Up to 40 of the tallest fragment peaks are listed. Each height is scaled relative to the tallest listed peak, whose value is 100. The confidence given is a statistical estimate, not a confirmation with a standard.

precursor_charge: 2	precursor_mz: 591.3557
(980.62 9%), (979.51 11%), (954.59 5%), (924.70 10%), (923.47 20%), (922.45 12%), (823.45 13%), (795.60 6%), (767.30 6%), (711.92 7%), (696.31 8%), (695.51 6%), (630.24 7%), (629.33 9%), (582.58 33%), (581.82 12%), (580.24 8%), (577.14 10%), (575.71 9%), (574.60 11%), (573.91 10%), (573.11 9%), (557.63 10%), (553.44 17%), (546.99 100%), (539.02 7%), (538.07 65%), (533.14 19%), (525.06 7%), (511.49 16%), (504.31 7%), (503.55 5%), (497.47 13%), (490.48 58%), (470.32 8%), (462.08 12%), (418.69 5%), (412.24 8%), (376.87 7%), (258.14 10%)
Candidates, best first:
  TRPVVAAGAVGLA 99%
Elemental formula: C52H92N16O15 | Calculated mass: 1180.6928 Da | Mass error: +3.4 ppm | Explained intensity: 48% | Cleavages seen: 8 of 12 | From protein: Medium-chain specific acyl-CoA dehydrogenase, mitochondrial (ACADM, P11310) | Residues: 280-292 | Neutral mass: 1180.697 Da | Cleavage: one end was not made by the enzyme
Matched peaks: b(2) 258.14, b(8)++ 376.87, y(5)-H2O or b(9)++ 412.24, b(11)++ 490.48, b(12)++ 546.99, b(5) 553.44, prec-H2O++ 582.58, y(8) 629.33, b(7) 695.51, b(9) 823.45, b(10) 922.45, b(11) 979.51, b(11) 13C 980.62

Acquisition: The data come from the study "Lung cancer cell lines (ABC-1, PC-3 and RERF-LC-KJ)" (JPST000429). Species of origin: Homo sapiens. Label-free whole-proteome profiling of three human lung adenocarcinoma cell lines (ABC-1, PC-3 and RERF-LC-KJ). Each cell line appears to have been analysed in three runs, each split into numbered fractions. Recorded for this sample: strain: RERF-LC-KJ; material: cells; health: lung adenocarcinoma. Enzyme: trypsin. Instrument: LTQ Orbitrap (fragmentation by CID). Low-resolution MS/MS; allow 0.5 m/z on fragment masses.